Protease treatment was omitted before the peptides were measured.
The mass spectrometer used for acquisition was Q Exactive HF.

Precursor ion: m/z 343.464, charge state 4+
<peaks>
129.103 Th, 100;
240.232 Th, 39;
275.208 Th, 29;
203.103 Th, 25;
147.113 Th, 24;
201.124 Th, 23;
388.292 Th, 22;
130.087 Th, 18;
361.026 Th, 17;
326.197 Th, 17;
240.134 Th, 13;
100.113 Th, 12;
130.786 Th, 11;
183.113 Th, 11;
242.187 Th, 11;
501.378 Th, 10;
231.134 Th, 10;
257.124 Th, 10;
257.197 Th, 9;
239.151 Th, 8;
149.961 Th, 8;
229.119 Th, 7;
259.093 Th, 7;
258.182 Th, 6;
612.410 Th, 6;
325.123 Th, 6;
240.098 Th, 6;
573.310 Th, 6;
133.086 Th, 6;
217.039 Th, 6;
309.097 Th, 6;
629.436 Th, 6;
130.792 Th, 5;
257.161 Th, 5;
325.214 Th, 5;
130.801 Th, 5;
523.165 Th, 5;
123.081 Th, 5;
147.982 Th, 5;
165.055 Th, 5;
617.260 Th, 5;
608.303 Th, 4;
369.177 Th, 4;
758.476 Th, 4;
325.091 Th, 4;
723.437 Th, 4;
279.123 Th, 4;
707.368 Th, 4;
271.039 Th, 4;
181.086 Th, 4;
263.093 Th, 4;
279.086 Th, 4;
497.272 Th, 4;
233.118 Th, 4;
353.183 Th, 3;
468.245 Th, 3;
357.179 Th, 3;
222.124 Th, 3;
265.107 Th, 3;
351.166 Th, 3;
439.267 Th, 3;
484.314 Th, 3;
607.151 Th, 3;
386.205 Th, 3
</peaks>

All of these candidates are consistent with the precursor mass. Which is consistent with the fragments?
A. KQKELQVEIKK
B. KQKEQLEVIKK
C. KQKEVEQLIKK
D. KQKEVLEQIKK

Option C. Number of matched b and y ions: 4 for A, 4 for B, 7 for C and 5 for D.

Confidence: 98%
Peak labels:
| m/z | ion |
|---|---|
| 129.103 | y1-H2O |
| 130.087 | y1-NH3 |
| 147.113 | y1 |
| 239.151 | b2-H2O |
| 240.134 | b2-NH3 |
| 257.161 | b2 |
| 257.197 | y2-H2O |
| 258.182 | y2-NH3 |
| 275.208 | y2 |
| 357.179 | internal-VEQ |
| 386.205 | internal-QKE |
| 388.292 | y3 |
| 497.272 | b4-NH3 |
| 501.378 | y4 |
| 612.410 | y5-NH3 |
| 629.436 | y5 |
| 758.476 | y6 |